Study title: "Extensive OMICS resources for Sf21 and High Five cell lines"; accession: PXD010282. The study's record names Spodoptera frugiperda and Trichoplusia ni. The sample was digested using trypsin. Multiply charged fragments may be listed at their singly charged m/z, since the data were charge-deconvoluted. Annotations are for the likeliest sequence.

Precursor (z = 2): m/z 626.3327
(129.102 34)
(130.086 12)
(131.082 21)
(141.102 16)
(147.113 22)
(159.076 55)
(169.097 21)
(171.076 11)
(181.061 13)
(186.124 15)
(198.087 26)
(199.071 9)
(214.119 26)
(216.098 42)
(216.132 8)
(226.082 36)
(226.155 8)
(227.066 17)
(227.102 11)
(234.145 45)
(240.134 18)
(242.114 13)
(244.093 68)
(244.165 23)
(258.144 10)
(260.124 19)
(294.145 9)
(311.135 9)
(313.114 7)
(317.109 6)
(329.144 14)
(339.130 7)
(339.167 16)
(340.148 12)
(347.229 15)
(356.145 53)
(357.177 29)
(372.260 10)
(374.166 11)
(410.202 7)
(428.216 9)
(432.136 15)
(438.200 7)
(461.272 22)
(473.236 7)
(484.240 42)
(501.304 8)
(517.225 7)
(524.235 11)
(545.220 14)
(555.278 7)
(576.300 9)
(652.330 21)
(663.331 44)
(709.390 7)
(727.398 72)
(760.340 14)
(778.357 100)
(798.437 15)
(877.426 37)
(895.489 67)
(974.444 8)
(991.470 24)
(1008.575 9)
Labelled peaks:
147.113 → y1 +K
244.165 → y2 +P
372.260 → y3 +K
501.304 → y4 +E
727.398 → y6 +PE
798.437 → y7 +A
895.489 → y8 +P
1008.575 → y9 +L
244.093 → b2 +QD
357.177 → b3 +L
129.102 → y1-18
130.086 → y1-17
226.155 → y2-18
709.390 → y6-18
226.082 → b2-18
227.066 → b2-17
339.167 → b3-18
340.148 → b3-17
991.470 → b9-17
216.098 → a2
356.145 → internal-PEE
484.240 → internal-PEEK
524.235 → internal-PAPEE
652.330 → internal-PAPEEK
Top candidate: QDLPAPEEKPK, probability 0.99
Modified residues: none | Calculated mass: 1250.6507 Da | Mass error: +0.1 ppm | Intensity explained: 48% | Bond coverage: 8 of 10